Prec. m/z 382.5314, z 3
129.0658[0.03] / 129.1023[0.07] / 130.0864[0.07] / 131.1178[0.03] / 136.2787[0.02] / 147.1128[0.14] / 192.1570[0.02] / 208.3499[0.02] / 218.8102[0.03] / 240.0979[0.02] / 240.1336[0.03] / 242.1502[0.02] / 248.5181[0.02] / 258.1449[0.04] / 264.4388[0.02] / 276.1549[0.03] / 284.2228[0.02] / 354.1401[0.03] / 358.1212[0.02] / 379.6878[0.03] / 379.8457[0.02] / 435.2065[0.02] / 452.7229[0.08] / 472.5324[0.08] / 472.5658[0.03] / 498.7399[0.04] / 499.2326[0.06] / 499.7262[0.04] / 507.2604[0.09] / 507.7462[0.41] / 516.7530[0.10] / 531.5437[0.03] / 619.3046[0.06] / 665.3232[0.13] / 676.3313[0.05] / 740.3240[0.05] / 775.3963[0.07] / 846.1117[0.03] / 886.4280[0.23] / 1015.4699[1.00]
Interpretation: IQENKQEEK
P(correct): 99%
Formula: C47H80N14O19
Calculated monoisotopic mass: 1144.5724 Da
Precursor mass error: -0.0 ppm
Bond coverage: 5 of 8
Measured neutral mass: 1144.572 Da
Fragment assignments:
129.1023	y1-H2O
130.0864	y1-NH3
147.1128	y1
242.1502	b2
258.1449	y2-H2O
276.1549	y2
379.6878	y6-NH3++
452.7229	y7++
507.7462	y8-H2O++
516.7530	y8++
775.3963	y6
886.4280	y7-H2O
1015.4699	y8-NH3

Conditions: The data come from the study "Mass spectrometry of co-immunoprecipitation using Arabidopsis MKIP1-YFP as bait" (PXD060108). Organism of origin: Arabidopsis thaliana. The sample: strain: Col-0; extract: anti-YFP co-immunoprecipitate. enzyme=trypsin. Acquisition was done on Q Exactive. Where isotope peaks gave a fragment's charge, it was converted to its singly charged m/z.